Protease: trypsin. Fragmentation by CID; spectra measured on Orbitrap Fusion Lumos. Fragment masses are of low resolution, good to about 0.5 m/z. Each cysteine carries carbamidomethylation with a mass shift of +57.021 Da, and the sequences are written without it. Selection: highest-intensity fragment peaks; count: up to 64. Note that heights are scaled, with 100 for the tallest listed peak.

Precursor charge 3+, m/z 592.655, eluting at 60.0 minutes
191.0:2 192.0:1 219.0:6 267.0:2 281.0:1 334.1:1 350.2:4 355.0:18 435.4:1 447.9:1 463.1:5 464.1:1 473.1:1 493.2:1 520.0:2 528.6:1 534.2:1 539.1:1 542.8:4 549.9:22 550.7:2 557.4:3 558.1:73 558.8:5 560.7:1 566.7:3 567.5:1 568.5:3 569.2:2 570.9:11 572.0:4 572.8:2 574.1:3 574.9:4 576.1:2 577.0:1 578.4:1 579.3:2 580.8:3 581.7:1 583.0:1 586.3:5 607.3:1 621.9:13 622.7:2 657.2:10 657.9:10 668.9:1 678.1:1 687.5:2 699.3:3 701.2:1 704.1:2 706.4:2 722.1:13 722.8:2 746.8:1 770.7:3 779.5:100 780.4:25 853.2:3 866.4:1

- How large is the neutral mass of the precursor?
  M = (m/z − 1.00728) × 3 = 1774.943 Da.

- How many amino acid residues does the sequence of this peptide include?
  18 amino acid residues.

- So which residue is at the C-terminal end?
  Lysine [K].

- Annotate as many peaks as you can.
  191.0 a2
219.0 b2
463.1 b4
464.1 b4 isotope
542.8 y11++
569.2 y17+++
580.8 b12++
586.3 y12++
621.9 y13++
657.2 y14++
722.1 y15++
779.5 y16++
853.2 y17++

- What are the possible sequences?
  AFDEAASVSGKPTAIIAK, 99%

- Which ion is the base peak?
  m/z 779.5, ion y16++, the last 16 residues (DEAASVSGKPTAIIAK), charge 2+.

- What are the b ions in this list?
  b2, b4 and b12.